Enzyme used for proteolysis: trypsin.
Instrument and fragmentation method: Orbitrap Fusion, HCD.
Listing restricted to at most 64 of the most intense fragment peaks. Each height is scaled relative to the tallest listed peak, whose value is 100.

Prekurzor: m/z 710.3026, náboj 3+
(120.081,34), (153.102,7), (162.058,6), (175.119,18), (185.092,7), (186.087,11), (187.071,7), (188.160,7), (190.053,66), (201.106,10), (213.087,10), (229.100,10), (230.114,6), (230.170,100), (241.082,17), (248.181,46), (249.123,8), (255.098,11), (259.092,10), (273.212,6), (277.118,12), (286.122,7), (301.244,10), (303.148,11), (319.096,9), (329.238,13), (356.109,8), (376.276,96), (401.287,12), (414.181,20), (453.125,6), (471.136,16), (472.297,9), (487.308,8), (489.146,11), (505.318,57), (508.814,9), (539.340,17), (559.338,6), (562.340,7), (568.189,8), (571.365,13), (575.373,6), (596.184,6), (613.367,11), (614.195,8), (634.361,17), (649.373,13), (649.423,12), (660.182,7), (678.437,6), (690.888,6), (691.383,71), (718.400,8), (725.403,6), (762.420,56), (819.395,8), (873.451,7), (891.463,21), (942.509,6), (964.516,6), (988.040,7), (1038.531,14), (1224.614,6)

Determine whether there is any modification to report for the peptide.
Yes. Present: acetylation on the N-terminus, oxidation on M1 and a TMT 6/10/11-plex tag on K16.

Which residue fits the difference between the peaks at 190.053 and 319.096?
Observed difference: 129.043. Matching residue: glutamate (E). Residue mass: 129.043.

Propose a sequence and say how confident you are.
[Acetyl]-M[Oxidation]EEDDPMGQFEAGEEK[TMT6plex] (confidence 0.99)

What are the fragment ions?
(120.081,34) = Imm-F, (153.102,7) = ?, (162.058,6) = a1, (175.119,18) = ?, (185.092,7) = internal-DP-CO, (186.087,11) = internal-GQ, (187.071,7) = internal-GE, (188.160,7) = ?, (190.053,66) = b1, (201.106,10) = internal-PM-CO, (213.087,10) = internal-DP, (229.100,10) = internal-PM, (230.114,6) = ?, (230.170,100) = tag ion, (241.082,17) = internal-EE-H2O, (248.181,46) = ?, (249.123,8) = internal-FE-CO, (255.098,11) = b2-CH4SO, (259.092,10) = internal-EE, (273.212,6) = ?, (277.118,12) = internal-FE, (286.122,7) = internal-PMG, (301.244,10) = ?, (303.148,11) = ?, (319.096,9) = b2, (329.238,13) = ?, (356.109,8) = ?, (376.276,96) = y1, (401.287,12) = ?, (414.181,20) = internal-PMGQ, (453.125,6) = ?, (471.136,16) = ?, (472.297,9) = ?, (487.308,8) = y2-H2O, (489.146,11) = internal-EEDD, (505.318,57) = y2, (508.814,9) = ?, (539.340,17) = ?, (559.338,6) = ?, (562.340,7) = ?, (568.189,8) = ?, (571.365,13) = ?, (575.373,6) = ?, (596.184,6) = ?, (613.367,11) = ?, (614.195,8) = b5-CH4SO, (634.361,17) = y3, (649.373,13) = ?, (649.423,12) = ?, (660.182,7) = b5-H2O, (678.437,6) = ?, (690.888,6) = ?, (691.383,71) = y4, (718.400,8) = ?, (725.403,6) = ?, (762.420,56) = y5, (819.395,8) = ?, (873.451,7) = y6-H2O, (891.463,21) = y6, (942.509,6) = ?, (964.516,6) = ?, (988.040,7) = ?, (1038.531,14) = y7, (1224.614,6) = ?

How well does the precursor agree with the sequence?
The theoretical m/z is 710.3011, which gives an error of +2.1 ppm.